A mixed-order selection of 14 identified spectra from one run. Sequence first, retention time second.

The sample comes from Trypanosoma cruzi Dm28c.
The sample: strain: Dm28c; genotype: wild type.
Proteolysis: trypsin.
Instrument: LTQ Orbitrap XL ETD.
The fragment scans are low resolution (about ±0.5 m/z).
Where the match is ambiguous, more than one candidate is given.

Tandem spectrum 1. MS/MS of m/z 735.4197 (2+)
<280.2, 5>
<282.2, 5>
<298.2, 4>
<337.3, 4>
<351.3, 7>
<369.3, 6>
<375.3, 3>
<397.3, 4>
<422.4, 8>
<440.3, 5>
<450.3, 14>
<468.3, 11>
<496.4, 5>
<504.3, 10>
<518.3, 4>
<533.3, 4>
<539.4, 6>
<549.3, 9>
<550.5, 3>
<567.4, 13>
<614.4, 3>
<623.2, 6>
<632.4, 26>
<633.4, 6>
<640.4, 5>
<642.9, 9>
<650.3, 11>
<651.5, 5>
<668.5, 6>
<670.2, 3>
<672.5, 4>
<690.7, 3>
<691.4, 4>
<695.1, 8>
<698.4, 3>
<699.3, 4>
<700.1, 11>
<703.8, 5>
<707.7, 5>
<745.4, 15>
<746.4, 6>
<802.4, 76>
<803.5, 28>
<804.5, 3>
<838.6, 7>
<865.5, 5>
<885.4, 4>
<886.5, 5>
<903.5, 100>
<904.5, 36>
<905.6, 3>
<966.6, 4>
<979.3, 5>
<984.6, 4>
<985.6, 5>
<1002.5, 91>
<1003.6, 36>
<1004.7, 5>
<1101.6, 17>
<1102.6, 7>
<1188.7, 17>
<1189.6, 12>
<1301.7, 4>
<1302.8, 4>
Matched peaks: 375.3 = y3; 504.3 = y4; 632.4 = y5; 745.4 = y6; 802.4 = y7; 903.5 = y8; 1002.5 = y9; 1101.6 = y10; 1188.7 = y11; 1301.7 = y12; 700.1 = y13^2; 282.2 = b3; 369.3 = b4; 468.3 = b5; 567.4 = b6; 668.5 = b7; 838.6 = b9; 966.6 = b10; 614.4 = y5-18; 886.5 = y8-17; 984.6 = y9-18; 985.6 = y9-17; 351.3 = b4-18; 450.3 = b5-18; 549.3 = b6-18; 650.3 = b7-18; 440.3 = a5; 539.4 = a6; 550.5 = b6-18 iso1; 633.4 = y5 iso1; 746.4 = y6 iso1; 803.5 = y7 iso1; 904.5 = y8 iso1; 1003.6 = y9 iso1; 1102.6 = y10 iso1; 1189.6 = y11 iso1; 1302.8 = y12 iso1
Top candidate: APLSVVTGLQEVTR (0.99)
Elution time: 55.6 minutes

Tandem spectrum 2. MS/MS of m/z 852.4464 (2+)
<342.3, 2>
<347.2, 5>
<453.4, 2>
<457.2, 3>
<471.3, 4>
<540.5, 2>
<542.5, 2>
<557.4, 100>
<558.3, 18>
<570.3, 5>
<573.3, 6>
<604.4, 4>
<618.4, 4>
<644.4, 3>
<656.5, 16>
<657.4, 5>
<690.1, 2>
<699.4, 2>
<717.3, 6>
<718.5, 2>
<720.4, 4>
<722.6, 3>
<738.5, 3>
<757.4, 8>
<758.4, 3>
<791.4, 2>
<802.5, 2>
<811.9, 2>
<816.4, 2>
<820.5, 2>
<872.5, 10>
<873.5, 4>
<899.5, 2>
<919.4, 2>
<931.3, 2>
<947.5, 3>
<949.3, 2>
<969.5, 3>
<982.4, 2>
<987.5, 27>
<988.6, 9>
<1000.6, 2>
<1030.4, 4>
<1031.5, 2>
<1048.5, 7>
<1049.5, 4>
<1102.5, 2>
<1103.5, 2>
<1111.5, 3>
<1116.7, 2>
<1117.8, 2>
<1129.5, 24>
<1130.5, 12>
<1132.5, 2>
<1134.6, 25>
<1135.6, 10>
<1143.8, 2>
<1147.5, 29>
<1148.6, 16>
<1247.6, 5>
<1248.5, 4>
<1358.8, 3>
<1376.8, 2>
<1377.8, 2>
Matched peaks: 347.2 = y3; 557.4 = y5; 656.5 = y6; 757.4 = y7; 872.5 = y8; 987.5 = y9; 1134.6 = y10; 1247.6 = y11; 1376.8 = y12; 738.5 = y13^2; 457.2 = b4; 570.3 = b5; 717.3 = b6; 947.5 = b8; 1048.5 = b9; 1147.5 = b10; 969.5 = y9-18; 1358.8 = y12-18; 699.4 = b6-18; 1030.4 = b9-18; 1129.5 = b10-18; 919.4 = a8; 558.3 = y5 iso1; 657.4 = y6 iso1; 758.4 = y7 iso1; 873.5 = y8 iso1; 988.6 = y9 iso1; 1031.5 = b9-18 iso1; 1049.5 = b9 iso1; 1130.5 = b10-18 iso1; 1135.6 = y10 iso1; 1148.6 = b10 iso1; 1248.5 = y11 iso1; 1377.8 = y12 iso1
Top candidate: VEVELFDDTVPITAR (0.99)
Elution time: 62.4 minutes

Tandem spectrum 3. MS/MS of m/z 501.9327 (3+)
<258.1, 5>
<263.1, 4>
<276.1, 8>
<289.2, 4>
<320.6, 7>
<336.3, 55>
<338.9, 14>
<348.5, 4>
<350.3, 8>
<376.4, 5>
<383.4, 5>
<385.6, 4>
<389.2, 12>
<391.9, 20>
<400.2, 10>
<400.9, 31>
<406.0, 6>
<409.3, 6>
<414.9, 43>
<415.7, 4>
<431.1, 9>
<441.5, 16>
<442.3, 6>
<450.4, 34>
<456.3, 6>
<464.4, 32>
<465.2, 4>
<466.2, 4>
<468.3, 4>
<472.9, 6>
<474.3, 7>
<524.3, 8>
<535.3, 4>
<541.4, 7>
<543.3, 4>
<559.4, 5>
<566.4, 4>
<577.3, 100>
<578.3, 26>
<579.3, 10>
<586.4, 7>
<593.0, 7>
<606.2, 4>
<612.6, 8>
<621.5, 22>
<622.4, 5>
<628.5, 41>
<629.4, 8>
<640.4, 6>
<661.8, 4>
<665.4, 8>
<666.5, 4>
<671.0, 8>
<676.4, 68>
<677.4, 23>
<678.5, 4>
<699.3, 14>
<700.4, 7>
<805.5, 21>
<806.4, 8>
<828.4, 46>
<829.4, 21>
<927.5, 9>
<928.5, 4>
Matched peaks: 276.1 = y2; 389.2 = y3; 577.3 = y5; 676.4 = y6; 338.9 = y6^2; 805.5 = y7; 621.5 = y10^2; 671.0 = y11^2; 263.1 = b2; 400.2 = b3; 586.4 = b4; 699.3 = b5; 828.4 = b6; 414.9 = b6^2; 927.5 = b7; 464.4 = b7^2; 258.1 = y2-18; 559.4 = y5-18; 612.6 = y10-18^2; 578.3 = y5 iso1; 677.4 = y6 iso1; 700.4 = b5 iso1; 806.4 = y7 iso1; 829.4 = b6 iso1; 928.5 = b7 iso1
Top candidate: YVHWLEVSTIEK (0.99)
Elution time: 50.4 minutes

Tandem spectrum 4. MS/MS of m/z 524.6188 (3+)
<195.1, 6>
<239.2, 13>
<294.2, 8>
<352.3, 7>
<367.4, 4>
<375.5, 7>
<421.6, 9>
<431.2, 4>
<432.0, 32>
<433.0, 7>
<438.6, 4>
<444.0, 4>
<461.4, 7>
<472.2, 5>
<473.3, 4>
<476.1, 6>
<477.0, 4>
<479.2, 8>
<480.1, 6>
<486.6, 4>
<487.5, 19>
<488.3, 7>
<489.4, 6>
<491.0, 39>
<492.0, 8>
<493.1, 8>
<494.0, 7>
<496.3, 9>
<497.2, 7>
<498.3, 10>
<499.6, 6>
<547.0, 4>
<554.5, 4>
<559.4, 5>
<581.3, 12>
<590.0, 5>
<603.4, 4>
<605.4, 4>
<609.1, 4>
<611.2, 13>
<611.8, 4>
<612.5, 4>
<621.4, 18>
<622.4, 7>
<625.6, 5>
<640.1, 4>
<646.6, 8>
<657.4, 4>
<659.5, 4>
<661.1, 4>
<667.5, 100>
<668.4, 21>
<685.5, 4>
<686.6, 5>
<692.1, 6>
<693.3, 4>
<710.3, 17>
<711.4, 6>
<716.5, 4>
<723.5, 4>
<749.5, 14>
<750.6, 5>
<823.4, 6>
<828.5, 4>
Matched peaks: 294.2 = y2; 621.4 = y5; 749.5 = y6; 432.0 = y7^2; 496.3 = y8^2; 611.2 = y10^2; 667.5 = y11^2; 491.0 = y12^3; 239.2 = b2; 352.3 = b3; 581.3 = b5; 710.3 = b6; 823.4 = b7; 603.4 = y5-18; 487.5 = y8-18^2; 622.4 = y5 iso1; 711.4 = b6 iso1; 750.6 = y6 iso1
Top candidate: THINDEIKDVLFK (0.99)
Elution time: 50.1 minutes

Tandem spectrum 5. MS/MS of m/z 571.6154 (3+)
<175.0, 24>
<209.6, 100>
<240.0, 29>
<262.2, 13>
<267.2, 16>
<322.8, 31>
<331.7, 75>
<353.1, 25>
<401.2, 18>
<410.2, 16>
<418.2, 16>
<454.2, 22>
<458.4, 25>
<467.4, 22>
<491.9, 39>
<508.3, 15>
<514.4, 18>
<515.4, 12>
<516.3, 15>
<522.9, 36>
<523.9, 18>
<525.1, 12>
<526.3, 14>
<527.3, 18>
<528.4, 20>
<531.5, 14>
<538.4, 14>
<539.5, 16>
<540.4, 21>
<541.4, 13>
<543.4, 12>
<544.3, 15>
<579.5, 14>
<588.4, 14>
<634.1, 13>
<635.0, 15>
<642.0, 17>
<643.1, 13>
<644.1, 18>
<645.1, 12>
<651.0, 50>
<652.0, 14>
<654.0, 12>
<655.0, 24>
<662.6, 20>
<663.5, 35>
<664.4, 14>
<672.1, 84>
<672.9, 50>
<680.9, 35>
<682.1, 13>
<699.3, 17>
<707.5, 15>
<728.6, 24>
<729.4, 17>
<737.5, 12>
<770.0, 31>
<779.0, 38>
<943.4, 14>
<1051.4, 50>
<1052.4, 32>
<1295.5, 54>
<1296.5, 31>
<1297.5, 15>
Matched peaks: 175.0 = y1; 418.2 = y3; 209.6 = y3^2; 267.2 = y4^2; 331.7 = y5^2; 467.4 = y7^2; 588.4 = y9^2; 680.9 = y11^2; 454.2 = y11^3; 737.5 = y12^2; 491.9 = y12^3; 240.0 = b2; 353.1 = b3; 410.2 = b4; 1051.4 = b9; 526.3 = b9^2; 1295.5 = b11; 770.0 = b13^2; 1052.4 = b9 iso1; 1296.5 = b11 iso1
Top candidate: (pyro)-QQLGQLERDEDSRR (0.99)
Elution time: 36.9 minutes

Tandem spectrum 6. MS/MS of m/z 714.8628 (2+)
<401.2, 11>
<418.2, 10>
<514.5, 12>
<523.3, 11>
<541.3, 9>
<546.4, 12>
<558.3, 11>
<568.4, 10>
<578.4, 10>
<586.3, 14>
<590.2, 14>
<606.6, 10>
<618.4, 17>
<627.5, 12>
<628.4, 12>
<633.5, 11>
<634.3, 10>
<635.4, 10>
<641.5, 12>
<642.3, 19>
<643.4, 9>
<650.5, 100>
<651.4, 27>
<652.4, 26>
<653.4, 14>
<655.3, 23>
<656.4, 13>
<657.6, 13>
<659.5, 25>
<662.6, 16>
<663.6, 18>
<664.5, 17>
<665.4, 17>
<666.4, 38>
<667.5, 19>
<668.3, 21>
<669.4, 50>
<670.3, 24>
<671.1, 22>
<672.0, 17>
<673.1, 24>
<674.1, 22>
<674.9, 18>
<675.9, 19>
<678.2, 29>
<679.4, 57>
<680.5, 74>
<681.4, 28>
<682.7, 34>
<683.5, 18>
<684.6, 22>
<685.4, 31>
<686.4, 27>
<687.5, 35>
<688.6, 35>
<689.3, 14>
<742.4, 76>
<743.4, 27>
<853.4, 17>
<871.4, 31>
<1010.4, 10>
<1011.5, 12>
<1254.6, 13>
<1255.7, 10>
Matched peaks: 418.2 = y3; 546.4 = y4; 742.4 = y6; 871.4 = y7; 514.5 = y8^2; 578.4 = y9^2; 650.5 = y11^2; 558.3 = b5; 687.5 = b6; 1011.5 = b9; 1254.6 = b11; 401.2 = y3-17; 541.3 = b5-17; 669.4 = b6-18; 670.3 = b6-18 iso1; 743.4 = y6 iso1; 1255.7 = b11 iso1
Top candidate: ESGKREPVQNER (0.99)
Elution time: 17.9 minutes

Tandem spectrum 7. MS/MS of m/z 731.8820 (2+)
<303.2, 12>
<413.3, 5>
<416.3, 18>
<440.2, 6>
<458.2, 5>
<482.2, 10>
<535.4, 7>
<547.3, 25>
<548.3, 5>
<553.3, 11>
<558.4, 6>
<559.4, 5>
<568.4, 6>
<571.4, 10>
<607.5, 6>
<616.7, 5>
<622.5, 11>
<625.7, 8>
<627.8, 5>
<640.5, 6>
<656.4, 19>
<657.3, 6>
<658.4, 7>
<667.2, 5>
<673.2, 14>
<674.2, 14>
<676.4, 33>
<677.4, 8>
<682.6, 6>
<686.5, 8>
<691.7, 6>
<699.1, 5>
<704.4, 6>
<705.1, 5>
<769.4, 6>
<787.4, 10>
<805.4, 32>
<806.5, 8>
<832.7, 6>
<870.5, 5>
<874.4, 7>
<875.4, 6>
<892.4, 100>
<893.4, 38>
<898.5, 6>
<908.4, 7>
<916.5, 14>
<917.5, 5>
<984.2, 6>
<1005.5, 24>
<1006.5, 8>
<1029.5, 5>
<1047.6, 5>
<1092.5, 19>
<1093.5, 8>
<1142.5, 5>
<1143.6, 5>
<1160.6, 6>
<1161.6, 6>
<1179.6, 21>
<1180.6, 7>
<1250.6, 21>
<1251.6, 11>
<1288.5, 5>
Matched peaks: 303.2 = y2; 416.3 = y3; 547.3 = y4; 676.4 = y5; 805.4 = y6; 892.4 = y7; 1005.5 = y8; 1092.5 = y9; 1179.6 = y10; 1250.6 = y11; 458.2 = b5; 571.4 = b6; 787.4 = b8; 916.5 = b9; 1047.6 = b10; 1160.6 = b11; 1288.5 = b12; 874.4 = y7-18; 1161.6 = y10-18; 440.2 = b5-18; 553.3 = b6-18; 769.4 = b8-18; 898.5 = b9-18; 1029.5 = b10-18; 548.3 = y4 iso1; 677.4 = y5 iso1; 806.5 = y6 iso1; 893.4 = y7 iso1; 917.5 = b9 iso1; 1006.5 = y8 iso1; 1093.5 = y9 iso1; 1180.6 = y10 iso1; 1251.6 = y11 iso1
Top candidate: VLASSLSEEMIQR (0.99)
Elution time: 49.3 minutes

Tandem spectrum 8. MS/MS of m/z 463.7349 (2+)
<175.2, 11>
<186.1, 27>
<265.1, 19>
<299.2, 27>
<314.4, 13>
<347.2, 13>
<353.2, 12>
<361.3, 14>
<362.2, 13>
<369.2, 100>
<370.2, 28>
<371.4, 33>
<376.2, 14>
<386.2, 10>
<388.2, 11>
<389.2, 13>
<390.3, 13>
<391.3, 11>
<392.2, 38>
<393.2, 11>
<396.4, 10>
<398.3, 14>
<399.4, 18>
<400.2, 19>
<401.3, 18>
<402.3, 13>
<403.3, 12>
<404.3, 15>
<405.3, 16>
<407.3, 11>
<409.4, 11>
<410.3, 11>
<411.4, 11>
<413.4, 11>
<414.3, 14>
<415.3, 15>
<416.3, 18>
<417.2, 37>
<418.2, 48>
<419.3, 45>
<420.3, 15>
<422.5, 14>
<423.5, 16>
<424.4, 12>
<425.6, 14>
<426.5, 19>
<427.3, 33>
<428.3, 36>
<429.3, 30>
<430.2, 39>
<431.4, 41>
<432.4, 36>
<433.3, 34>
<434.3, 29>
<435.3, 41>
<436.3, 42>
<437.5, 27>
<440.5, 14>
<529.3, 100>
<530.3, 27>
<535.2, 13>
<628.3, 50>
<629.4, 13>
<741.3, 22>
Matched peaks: 175.2 = y1; 392.2 = y3; 529.3 = y4; 265.1 = y4^2; 628.3 = y5; 741.3 = y6; 371.4 = y6^2; 435.3 = y7^2; 186.1 = b2; 299.2 = b3; 398.3 = b4; 393.2 = y3 iso1; 530.3 = y4 iso1; 629.4 = y5 iso1
Top candidate: GQLVHC(cam)GR (0.99)
Elution time: 21.6 minutes

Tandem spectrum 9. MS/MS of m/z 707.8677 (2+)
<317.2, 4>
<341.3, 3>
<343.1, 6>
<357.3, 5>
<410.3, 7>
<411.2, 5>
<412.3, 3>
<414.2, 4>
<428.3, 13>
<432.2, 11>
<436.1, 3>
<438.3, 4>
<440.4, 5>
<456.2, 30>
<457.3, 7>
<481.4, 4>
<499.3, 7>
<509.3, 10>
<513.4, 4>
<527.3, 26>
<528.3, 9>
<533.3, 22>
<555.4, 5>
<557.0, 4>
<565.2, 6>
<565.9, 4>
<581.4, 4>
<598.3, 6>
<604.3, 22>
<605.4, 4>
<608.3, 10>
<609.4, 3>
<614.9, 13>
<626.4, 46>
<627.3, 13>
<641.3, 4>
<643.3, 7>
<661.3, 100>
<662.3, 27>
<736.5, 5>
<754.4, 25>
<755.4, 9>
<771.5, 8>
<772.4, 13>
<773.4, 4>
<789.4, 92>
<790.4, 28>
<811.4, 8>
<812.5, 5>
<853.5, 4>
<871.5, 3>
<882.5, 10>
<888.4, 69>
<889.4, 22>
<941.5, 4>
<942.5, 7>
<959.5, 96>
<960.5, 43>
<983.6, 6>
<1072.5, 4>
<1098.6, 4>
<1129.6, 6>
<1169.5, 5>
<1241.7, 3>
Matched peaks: 317.2 = y3; 432.2 = y4; 533.3 = y5; 604.3 = y6; 661.3 = y7; 789.4 = y8; 888.4 = y9; 959.5 = y10; 1072.5 = y11; 1129.6 = y12; 614.9 = y13^2; 343.1 = b4; 456.2 = b5; 527.3 = b6; 626.4 = b7; 754.4 = b8; 811.4 = b9; 882.5 = b10; 983.6 = b11; 1098.6 = b12; 1169.5 = b13; 414.2 = y4-18; 643.3 = y7-18; 771.5 = y8-18; 772.4 = y8-17; 871.5 = y9-17; 941.5 = y10-18; 942.5 = y10-17; 438.3 = b5-18; 509.3 = b6-18; 608.3 = b7-18; 736.5 = b8-18; 428.3 = a5; 499.3 = a6; 598.3 = a7; 457.3 = b5 iso1; 528.3 = b6 iso1; 605.4 = y6 iso1; 609.4 = b7-18 iso1; 627.3 = b7 iso1; 662.3 = y7 iso1; 755.4 = b8 iso1; 773.4 = y8-17 iso1; 790.4 = y8 iso1; 812.5 = b9 iso1; 889.4 = y9 iso1; 960.5 = y10 iso1
Top candidate: ADVGIAVQGATDAAR (0.99)
Elution time: 42.2 minutes

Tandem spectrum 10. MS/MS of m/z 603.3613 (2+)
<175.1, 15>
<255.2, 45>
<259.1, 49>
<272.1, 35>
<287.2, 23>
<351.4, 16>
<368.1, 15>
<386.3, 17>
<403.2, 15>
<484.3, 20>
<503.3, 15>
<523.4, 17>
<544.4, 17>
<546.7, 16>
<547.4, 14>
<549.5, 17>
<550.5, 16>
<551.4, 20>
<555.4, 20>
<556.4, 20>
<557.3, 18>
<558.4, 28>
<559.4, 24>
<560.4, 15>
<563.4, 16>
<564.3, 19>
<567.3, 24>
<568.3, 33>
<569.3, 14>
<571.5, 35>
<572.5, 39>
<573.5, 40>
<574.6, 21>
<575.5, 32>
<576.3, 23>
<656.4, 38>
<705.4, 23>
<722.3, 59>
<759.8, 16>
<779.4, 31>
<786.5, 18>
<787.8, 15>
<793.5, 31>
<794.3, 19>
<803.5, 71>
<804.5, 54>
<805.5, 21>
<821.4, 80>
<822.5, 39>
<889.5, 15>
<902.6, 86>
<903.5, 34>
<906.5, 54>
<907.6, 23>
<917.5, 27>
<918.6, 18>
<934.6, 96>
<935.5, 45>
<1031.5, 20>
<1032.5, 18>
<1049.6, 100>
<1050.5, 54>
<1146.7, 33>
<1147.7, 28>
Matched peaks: 175.1 = y1; 272.1 = y2; 484.3 = y4; 555.4 = y5; 656.4 = y6; 803.5 = y7; 902.6 = y8; 1049.6 = y9; 403.2 = b3; 722.3 = b6; 821.4 = b7; 934.6 = b8; 786.5 = y7-17; 287.2 = b2-17; 386.3 = b3-17; 705.4 = b6-17; 917.5 = b8-17; 822.5 = b7 iso1; 903.5 = y8 iso1; 918.6 = b8-17 iso1; 935.5 = b8 iso1; 1050.5 = y9 iso1
Top candidate: RFVFTAVLPR (0.99)
Elution time: 52.4 minutes

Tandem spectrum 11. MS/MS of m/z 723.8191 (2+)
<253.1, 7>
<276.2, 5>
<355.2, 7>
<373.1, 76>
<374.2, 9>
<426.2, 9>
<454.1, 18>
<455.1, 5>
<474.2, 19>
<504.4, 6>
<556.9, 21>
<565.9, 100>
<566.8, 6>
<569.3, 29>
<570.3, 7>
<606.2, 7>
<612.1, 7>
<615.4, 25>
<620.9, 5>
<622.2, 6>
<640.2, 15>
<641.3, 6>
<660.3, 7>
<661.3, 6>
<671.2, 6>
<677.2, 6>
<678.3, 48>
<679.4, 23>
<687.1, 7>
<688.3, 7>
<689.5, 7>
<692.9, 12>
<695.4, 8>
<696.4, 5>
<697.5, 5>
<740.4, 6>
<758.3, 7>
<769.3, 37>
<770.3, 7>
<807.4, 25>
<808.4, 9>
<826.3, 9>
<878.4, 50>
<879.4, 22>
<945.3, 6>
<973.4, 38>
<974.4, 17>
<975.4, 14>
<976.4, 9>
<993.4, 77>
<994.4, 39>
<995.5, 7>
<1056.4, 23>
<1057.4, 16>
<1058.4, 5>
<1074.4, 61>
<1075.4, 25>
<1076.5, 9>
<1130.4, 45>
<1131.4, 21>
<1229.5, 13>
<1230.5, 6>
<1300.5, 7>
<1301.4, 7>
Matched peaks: 276.2 = y2; 373.1 = y3; 474.2 = y4; 678.3 = y6; 807.4 = y7; 878.4 = y8; 993.4 = y9; 1130.4 = y10; 565.9 = y10^2; 1229.5 = y11; 615.4 = y11^2; 695.4 = y12^2; 454.1 = b4; 569.3 = b5; 640.2 = b6; 769.3 = b7; 826.3 = b8; 973.4 = b9; 1074.4 = b10; 1300.5 = b12; 355.2 = y3-18; 660.3 = y6-18; 556.9 = y10-18^2; 622.2 = b6-18; 1056.4 = b10-18; 426.2 = a4; 945.3 = a9; 374.2 = y3 iso1; 455.1 = b4 iso1; 570.3 = b5 iso1; 641.3 = b6 iso1; 679.4 = y6 iso1; 770.3 = b7 iso1; 879.4 = y8 iso1; 974.4 = b9 iso1; 994.4 = y9 iso1; 1057.4 = b10-18 iso1; 1075.4 = b10 iso1; 1131.4 = y10 iso1; 1230.5 = y11 iso1
Top candidate: GC(cam)VHDAEGFTPEK (0.99)
Elution time: 30.7 minutes

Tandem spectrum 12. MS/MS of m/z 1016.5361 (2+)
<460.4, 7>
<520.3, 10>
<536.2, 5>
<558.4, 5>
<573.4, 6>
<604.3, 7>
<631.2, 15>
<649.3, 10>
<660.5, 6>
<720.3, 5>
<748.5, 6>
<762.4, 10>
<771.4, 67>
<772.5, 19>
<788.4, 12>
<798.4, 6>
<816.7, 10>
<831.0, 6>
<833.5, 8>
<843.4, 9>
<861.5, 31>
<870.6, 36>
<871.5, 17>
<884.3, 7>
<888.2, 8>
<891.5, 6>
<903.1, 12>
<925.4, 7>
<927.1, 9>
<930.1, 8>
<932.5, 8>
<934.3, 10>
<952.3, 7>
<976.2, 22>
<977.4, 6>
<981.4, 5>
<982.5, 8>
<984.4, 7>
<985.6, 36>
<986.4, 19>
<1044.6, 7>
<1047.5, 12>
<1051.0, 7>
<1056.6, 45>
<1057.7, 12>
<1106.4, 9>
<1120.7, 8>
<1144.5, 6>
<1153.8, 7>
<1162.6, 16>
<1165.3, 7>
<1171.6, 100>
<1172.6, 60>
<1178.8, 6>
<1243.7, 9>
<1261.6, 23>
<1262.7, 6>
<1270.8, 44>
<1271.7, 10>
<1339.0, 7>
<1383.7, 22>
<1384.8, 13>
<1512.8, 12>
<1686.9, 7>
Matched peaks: 460.4 = y4; 573.4 = y5; 771.4 = y7; 870.6 = y8; 985.6 = y9; 1056.6 = y10; 1171.6 = y11; 1270.8 = y12; 1383.7 = y13; 1512.8 = y14; 520.3 = b4; 649.3 = b5; 762.4 = b6; 861.5 = b7; 1047.5 = b9; 1162.6 = b10; 1261.6 = b11; 631.2 = b5-18; 843.4 = b7-18; 1144.5 = b10-18; 833.5 = a7; 772.5 = y7 iso1; 871.5 = y8 iso1; 986.4 = y9 iso1; 1057.7 = y10 iso1; 1172.6 = y11 iso1; 1262.7 = b11 iso1; 1271.7 = y12 iso1; 1384.8 = y13 iso1
Top candidate: YLGWELVDADVPTLLEAK (0.99)
Elution time: 75.5 minutes

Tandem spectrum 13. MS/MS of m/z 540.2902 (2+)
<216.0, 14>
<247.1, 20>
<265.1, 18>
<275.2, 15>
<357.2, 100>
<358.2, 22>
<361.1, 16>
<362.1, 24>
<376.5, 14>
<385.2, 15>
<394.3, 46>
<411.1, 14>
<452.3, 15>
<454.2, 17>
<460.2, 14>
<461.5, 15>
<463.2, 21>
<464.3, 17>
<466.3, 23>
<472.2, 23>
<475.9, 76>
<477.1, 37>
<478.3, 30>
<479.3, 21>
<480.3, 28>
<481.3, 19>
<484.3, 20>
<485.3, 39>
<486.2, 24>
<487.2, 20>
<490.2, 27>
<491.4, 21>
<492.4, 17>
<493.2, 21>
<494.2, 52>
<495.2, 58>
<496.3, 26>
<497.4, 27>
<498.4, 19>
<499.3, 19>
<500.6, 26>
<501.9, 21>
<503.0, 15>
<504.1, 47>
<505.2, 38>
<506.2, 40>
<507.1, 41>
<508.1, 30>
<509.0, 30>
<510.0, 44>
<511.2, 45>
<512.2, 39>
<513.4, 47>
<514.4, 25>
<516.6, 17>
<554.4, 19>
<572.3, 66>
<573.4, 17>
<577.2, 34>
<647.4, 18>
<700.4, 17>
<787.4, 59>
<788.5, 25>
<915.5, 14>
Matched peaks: 357.2 = y3; 485.3 = y4; 572.3 = y5; 700.4 = y6; 787.4 = y7; 394.3 = y7^2; 475.9 = y8^2; 275.2 = b2-18; 362.1 = b3-18; 490.2 = b4-18; 577.2 = b5-18; 915.5 = b8-18; 265.1 = a2; 358.2 = y3 iso1; 573.4 = y5 iso1; 788.5 = y7 iso1
Top candidate: EYSQSKPLK (0.99)
Elution time: 22.1 minutes

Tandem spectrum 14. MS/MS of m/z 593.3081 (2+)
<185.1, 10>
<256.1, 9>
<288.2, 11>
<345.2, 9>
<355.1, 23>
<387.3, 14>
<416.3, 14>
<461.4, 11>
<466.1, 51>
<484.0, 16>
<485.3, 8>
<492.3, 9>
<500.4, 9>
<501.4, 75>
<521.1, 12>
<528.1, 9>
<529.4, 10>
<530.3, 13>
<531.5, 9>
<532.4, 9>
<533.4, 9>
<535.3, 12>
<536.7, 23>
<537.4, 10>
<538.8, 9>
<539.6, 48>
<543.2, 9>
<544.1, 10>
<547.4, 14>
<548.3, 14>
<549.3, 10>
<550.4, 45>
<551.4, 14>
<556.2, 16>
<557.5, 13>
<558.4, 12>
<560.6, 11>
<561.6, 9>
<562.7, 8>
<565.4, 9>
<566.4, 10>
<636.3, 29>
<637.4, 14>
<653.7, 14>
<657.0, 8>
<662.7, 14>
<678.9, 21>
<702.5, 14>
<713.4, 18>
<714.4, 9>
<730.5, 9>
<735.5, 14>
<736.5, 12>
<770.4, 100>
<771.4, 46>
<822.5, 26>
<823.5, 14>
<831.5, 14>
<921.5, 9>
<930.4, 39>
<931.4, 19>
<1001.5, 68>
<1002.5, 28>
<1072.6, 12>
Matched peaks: 288.2 = y2; 387.3 = y3; 550.4 = y4; 713.4 = y5; 770.4 = y6; 930.4 = y7; 466.1 = y7^2; 1001.5 = y8; 501.4 = y8^2; 1072.6 = y9; 185.1 = b2; 256.1 = b3; 416.3 = b4; 636.3 = b6; 532.4 = y4-18; 551.4 = y4 iso1; 637.4 = b6 iso1; 714.4 = y5 iso1; 771.4 = y6 iso1; 931.4 = y7 iso1; 1002.5 = y8 iso1
Top candidate: IAAC(cam)GYYVIR (0.99)
Elution time: 45.5 minutes